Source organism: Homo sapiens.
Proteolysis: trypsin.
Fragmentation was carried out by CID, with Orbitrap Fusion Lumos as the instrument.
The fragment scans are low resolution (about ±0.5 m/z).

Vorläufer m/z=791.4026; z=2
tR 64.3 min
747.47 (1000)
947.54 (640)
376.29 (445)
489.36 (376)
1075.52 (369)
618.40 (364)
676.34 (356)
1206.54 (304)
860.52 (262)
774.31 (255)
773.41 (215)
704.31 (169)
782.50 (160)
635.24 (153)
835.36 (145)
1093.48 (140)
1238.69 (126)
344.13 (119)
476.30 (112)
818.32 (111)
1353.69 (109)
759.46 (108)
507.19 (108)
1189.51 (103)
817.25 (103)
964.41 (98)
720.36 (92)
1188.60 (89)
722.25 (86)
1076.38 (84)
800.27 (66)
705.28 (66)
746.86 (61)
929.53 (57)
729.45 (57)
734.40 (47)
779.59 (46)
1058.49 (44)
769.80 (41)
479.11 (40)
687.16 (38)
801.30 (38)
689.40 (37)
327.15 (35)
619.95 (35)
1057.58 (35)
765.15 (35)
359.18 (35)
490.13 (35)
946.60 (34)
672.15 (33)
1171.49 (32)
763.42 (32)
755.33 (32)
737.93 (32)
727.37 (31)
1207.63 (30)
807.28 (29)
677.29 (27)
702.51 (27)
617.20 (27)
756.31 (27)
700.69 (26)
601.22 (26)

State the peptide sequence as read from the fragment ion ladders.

From precursor m/z 791.4026 and charge 2+, the neutral mass comes to 1580.791 Da.

Reading from the C-terminal end, the y series starts at water plus a proton (19.018):
y1 376.29: +357.27 = K(+229.16)
y2 489.36: +113.07 = L/I
y3 618.40: +129.04 = E
y4 747.47: +129.07 = E
y5 860.52: +113.05 = L/I
y6 947.54: +87.02 = S
y7 1075.52: +127.98 = Q
y8 1238.69: +163.17 = Y
y9 1353.69: +115.00 = D
Interval from the last y ion to the full peptide (MH+): 228.11 = possibly D + L/I, or E + V, or M + P, or N + N

We read the b series from the N-terminus, starting from a proton (1.007):
b? 344.13: +343.12 = residues left unassigned
b? 507.19: +163.06 = Y
b? 635.24: +128.05 = Q
b? 722.25: +87.01 = S
b? 835.36: +113.11 = L/I
b? 964.41: +129.05 = E
b? 1093.48: +129.07 = E
b? 1206.54: +113.06 = L/I
Gap from the last b ion to MH+ - H2O: 357.25 = K(+229.16)

Reading, N- to C-terminus: <gap 228.11>DYQSLEELK(tmt) (unresolved stretches are given as masses). I and L are not distinguished.

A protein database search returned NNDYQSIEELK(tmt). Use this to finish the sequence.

228.11: NN, 228.086 by calculation
Whole peptide: calculated 1580.789 Da, measured 1580.791.

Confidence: 0.99
Annotated peaks:
747.47 y4
947.54 y6
376.29 y1
489.36 y2
1075.52 y7
618.40 y3
1206.54 b10
860.52 y5
704.31 b6-H2O
782.50 precursor-H2O++
635.24 b5
835.36 b7
1093.48 b9
1238.69 y8
344.13 b3
818.32 b7-NH3
1353.69 y9
507.19 b4
1189.51 b10-NH3
817.25 b7-H2O
964.41 b8
1188.60 b10-H2O
722.25 b6
929.53 y6-H2O
729.45 y4-H2O
734.40 y10++
479.11 a4
327.15 b3-NH3
619.95 y8++
1057.58 y7-H2O
359.18 y1-NH3
1207.63 b10 isotope
617.20 b5-H2O